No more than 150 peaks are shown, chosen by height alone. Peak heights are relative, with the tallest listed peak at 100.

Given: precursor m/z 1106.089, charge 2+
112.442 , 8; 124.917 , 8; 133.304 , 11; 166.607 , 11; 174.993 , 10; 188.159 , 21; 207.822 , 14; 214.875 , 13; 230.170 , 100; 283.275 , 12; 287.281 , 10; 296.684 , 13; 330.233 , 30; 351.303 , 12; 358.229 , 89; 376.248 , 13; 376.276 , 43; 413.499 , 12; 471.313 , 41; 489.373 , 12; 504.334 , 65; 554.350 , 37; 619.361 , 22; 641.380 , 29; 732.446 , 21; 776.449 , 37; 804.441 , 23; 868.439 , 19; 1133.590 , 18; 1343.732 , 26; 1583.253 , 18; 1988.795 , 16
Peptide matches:
1) [TMT6plex]-QLM[Oxidation]SYPLSEGQLDQK[TMT6plex] (prob. 99%)
Calculated monoisotopic mass: 2210.1659 Da
Explained intensity: 69%
Cleavages seen: 8 of 14
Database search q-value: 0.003
Species: Homo sapiens
Specificity: one end was not made by the enzyme
Residues the ladder does not order: M3-Y5, P6-L7, S8-Q11
Explained peaks: 230.170 tag ion | 358.229 b1 | 504.334 y2 | 376.276 y1 | 471.313 b2 | 554.350 b3-64 | 330.233 a1 | 641.380 b4-64 | 1343.732 y10 | 804.441 b5-64 | 619.361 y3 | 732.446 y4 | 868.439 b5 | 1133.590 y8

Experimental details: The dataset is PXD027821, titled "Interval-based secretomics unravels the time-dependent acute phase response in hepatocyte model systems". The material is from Homo sapiens. The study measures time-resolved protein secretion of the hepatocyte cell lines HepG2 and HepaRG after acute-phase stimulation with IL1b or IL6, using short serum-free collection windows over several days. It also tests ADAM and matrix metalloprotease inhibitors, such as TAPI-0, for their effect on cell surface shedding. Samples were multiplexed with TMT labels. Sample conditions: material: secretome (cell culture supernatant). enzyme=trypsin. Acquisition was done on Q Exactive.